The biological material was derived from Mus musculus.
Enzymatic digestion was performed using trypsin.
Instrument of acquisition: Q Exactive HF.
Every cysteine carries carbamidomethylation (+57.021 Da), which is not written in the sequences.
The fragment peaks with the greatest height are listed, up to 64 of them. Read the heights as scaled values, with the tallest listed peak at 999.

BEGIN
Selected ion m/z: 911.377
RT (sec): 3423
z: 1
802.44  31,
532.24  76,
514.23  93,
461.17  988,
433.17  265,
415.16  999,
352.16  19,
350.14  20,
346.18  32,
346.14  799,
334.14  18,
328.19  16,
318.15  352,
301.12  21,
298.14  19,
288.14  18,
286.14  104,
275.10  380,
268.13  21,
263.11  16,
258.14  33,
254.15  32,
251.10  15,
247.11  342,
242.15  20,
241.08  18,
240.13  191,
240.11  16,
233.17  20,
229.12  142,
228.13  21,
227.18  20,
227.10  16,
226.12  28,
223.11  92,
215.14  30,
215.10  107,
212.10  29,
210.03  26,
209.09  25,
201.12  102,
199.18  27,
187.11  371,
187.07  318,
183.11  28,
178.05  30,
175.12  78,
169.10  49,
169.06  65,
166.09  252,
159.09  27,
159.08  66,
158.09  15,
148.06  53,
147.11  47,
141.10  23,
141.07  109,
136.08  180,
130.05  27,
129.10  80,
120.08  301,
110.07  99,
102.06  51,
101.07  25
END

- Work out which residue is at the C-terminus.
  That is phenylalanine (F).

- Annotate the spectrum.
  y1	166.09
y2	223.11
b2	275.10
b3	346.14
b4	461.17
y3-18	334.14
a2	247.11
a3	318.15
int AD-28	159.08
int AD	187.07
int DV-28	187.11
int VE-28	201.12
int DV	215.10
int VE	229.12
int ADV	286.14
int YAD	350.14
imm(Q)	101.07
imm(E)	102.06
imm(F)	120.08
imm(Y)	136.08

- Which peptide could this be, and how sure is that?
  1. [Gln->pyro-Glu]-QYADVEGF 0.98

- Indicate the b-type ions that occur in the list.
  b2, b3 and b4.